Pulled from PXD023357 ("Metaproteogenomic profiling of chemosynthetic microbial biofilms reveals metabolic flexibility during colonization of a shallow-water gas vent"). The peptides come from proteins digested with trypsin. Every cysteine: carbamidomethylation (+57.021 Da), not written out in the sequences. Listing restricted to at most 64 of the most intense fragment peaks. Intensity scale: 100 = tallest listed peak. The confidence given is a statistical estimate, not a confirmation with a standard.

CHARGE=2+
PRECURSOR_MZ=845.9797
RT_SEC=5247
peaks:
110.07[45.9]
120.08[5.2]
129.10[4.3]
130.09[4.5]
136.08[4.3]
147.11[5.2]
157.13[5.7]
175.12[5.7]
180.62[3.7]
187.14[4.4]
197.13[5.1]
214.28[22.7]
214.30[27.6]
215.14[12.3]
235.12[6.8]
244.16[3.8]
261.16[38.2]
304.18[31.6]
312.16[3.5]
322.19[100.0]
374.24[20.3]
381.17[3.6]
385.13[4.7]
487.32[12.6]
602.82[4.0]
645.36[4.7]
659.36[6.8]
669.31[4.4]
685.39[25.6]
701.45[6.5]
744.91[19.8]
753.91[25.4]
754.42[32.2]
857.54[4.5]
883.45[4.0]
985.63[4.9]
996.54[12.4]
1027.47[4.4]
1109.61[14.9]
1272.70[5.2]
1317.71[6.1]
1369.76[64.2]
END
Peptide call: ALHPGDDKGVTILIGGK
Assignment confidence: 99%
Error: +2.1 ppm; Matched intensity: 80%; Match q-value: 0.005; Neutral mass: 1689.945 Da; Residues whose order the peaks leave open: A1-L2, G5-D7, G9-V10, T11-I12
Ions assigned: 110.07: Imm-H; 129.10: y1-H2O; 130.09: y1-NH3; 147.11: y1; 157.13: a2; 187.14: int(TI-CO); 197.13: int(TI-H2O); 215.14: int(TI); 235.12: int(HP); 261.16: y3; 304.18: b3-H2O; 322.19: b3; 374.24: y4; 385.13: int(PGDD); 487.32: y5; 602.82: b12++; 659.36: b13++; 685.39: y14++; 701.45: y7; 744.91: y15-H2O++; 753.91: y15++; 754.42: y15++ isotope; 857.54: y9; 985.63: y10; 1272.70: y13; 1317.71: b13; 1369.76: y14